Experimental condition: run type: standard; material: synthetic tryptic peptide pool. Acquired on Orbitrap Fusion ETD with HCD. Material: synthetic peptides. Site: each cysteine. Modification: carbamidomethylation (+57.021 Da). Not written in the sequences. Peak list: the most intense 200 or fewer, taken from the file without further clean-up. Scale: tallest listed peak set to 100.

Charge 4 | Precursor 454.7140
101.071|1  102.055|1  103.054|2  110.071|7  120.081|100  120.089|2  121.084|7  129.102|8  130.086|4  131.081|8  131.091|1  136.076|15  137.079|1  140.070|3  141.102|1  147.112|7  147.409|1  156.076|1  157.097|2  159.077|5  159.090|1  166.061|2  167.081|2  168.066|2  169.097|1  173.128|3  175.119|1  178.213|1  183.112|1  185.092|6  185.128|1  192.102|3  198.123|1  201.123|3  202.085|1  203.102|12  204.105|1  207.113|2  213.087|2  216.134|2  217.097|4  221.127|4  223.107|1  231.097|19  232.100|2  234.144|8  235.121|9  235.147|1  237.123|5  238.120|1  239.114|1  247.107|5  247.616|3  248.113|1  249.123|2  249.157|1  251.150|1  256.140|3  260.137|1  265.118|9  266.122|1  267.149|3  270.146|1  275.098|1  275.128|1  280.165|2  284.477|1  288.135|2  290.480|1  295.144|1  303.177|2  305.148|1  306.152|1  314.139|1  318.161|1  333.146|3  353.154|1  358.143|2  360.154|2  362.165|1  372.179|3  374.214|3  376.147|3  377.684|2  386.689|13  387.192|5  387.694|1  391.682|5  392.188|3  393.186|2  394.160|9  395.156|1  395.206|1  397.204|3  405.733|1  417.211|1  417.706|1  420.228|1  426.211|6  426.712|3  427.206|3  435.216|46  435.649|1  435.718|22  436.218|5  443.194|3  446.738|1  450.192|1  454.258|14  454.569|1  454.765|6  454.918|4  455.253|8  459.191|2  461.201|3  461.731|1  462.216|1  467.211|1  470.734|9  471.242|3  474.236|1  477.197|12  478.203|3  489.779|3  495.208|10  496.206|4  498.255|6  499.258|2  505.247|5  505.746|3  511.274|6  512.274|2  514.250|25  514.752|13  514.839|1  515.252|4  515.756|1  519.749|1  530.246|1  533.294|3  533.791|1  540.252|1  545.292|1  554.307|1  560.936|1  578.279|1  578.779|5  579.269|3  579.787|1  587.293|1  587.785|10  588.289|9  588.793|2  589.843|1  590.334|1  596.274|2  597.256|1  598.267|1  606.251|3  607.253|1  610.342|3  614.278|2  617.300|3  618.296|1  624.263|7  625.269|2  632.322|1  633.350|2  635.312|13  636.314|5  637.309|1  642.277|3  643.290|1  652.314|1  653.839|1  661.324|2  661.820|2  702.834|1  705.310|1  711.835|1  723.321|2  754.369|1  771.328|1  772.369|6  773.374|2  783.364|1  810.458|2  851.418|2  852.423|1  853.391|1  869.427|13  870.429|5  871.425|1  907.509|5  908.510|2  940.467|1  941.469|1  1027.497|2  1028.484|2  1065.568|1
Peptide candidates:
* TEYTFFSAPHHTYSK | 0.99
PTMs: none | Elemental formula: C85H114N20O25 | Calculated mass: 1814.8264 Da | Error: +0.3 ppm | Matched intensity: 77% | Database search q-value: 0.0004 | Observed mass: 1814.827 Da | Cleavage: one end was not made by the enzyme | Residues whose order the peaks leave open: T1-E2
Labelled peaks: imm. E 102.06, imm. H 110.07, imm. F 120.08, imm. F M+1 121.08, y(1)-H2O+ 129.10, y(1)-NH3+ 130.09, internal SA-CO 131.08, y(1)-NH3+ M+1 131.09, imm. Y 136.08, imm. Y M+1 137.08, internal AP-CO 141.10, y(1)+ 147.11, internal SA 159.08, internal AP 169.10, a(2)+ 203.10, a(2)+ M+1 204.11, b(2)-H2O+ 213.09, y(2)-H2O+ 216.13, internal TF-CO 221.13, b(2)+ 231.10, b(2)+ M+1 232.10, y(2)+ 234.14, internal PH 235.12, y(2)+ M+1 235.15, internal YT-CO 237.12, internal HT 239.11, internal YT-H2O 247.11, internal YT-H2O M+1 248.11, internal TF 249.12, internal YT 265.12, internal YT M+1 266.12, internal FF-CO 267.15, internal HH 275.13, y(7)+++ 290.48, internal FF 295.14, internal APH 306.15, y(5)++ 318.16, internal PHH 372.18, b(3)-H2O+ 376.15, y(6)-H2O++ 377.68, y(6)++ 386.69, y(6)++ M+1 387.19, y(6)++ M+2 387.69, internal SAPH 393.19, b(3)+ 394.16, y(3)+ 397.20, y(7)-H2O++ 426.21, y(7)-H2O++ M+1 426.71, y(7)++ 435.22, y(7)++ M+1 435.72, y(7)++ M+2 436.22, y(8)-H2O++ 461.73, y(8)-NH3++ 462.22, a(4)+ 467.21, y(8)++ 470.73, y(8)++ M+1 471.24, b(4)-H2O+ 477.20, b(4)-H2O+ M+1 478.20, b(4)+ 495.21, b(4)+ M+1 496.21, y(4)+ 498.26, y(4)+ M+1 499.26, y(9)-H2O++ 505.25, y(9)-H2O++ M+1 505.75, y(9)++ 514.25, y(9)++ M+1 514.75, y(9)++ M+2 515.25, y(9)++ M+3 515.76, y(10)-H2O++ 578.78, y(10)-NH3++ 579.27, y(10)++ 587.79, y(10)++ M+1 588.29, y(10)++ M+2 588.79, a(5)+ 614.28, y(5)-H2O+ 617.30, y(5)-H2O+ M+1 618.30, b(5)-H2O+ 624.26, b(5)-H2O+ M+1 625.27, y(5)+ 635.31, y(5)+ M+1 636.31, y(5)+ M+2 637.31, b(5)+ 642.28, b(5)+ M+1 643.29, y(11)-H2O++ 652.31, y(11)++ 661.32, y(11)++ M+1 661.82, y(12)-H2O++ 702.83, internal PHHTYS 723.32, y(6)-H2O+ 754.37, b(6)-H2O+ 771.33, y(6)+ 772.37, y(6)+ M+1 773.37, y(7)-H2O+ 851.42, y(7)-H2O+ M+1 852.42, y(7)+ 869.43, y(7)+ M+1 870.43, y(7)+ M+2 871.43, y(8)+ 940.47, y(8)+ M+1 941.47, y(9)+ 1027.50, y(9)+ M+1 1028.48